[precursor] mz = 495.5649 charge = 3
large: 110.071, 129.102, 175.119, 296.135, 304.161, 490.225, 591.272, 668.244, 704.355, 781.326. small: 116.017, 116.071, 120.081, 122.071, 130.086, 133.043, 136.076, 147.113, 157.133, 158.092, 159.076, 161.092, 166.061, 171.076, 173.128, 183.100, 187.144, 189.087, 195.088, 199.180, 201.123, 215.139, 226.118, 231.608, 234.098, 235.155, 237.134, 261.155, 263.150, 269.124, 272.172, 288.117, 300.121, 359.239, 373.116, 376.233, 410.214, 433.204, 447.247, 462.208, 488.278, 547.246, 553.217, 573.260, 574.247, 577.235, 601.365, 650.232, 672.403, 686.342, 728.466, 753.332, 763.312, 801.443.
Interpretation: HGTPC[Carbamidomethyl]DLITGEER
Match confidence: 0.99
Elemental formula: C60H97N19O23S | Theoretical neutral mass: 1483.6725 Da | Backbone bonds with an ion: 10 of 12 | Neutral mass: 1483.673 Da | Order not fixed by the main ion series: H1-G2, P4-C5
Peak assignments: 591.272 y5 | 668.244 b6 | 175.119 y1 | 296.135 b3 | 490.225 y4 | 304.161 y2 | 704.355 y6 | 110.071 H immonium | 781.326 b7 | 195.088 b2 | 373.116 int. PC[Carbamidomethyl]D | 650.232 b6-H2O | 763.312 b7-H2O | 215.139 int. IT | 159.076 int. GT | 158.092 y1-NH3 | 753.332 a7 | 553.217 b5 | 573.260 y5-H2O | 686.342 y6-H2O | 288.117 int. TGE | 574.247 y5-NH3 | 133.043 C(cam) immonium | 433.204 y3 | 187.144 int. IT-CO

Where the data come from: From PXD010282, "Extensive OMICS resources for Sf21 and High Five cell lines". Species in the dataset: Spodoptera frugiperda and Trichoplusia ni. Sample conditions: strain: Sf21; material: cells; extract: tryptic peptides, high pH reversed-phase prefractionated; method: MaxQuant Andromeda peak list, HCD FTMS. Protein cleavage by trypsin. Note that fragments of known charge are reported as if singly charged.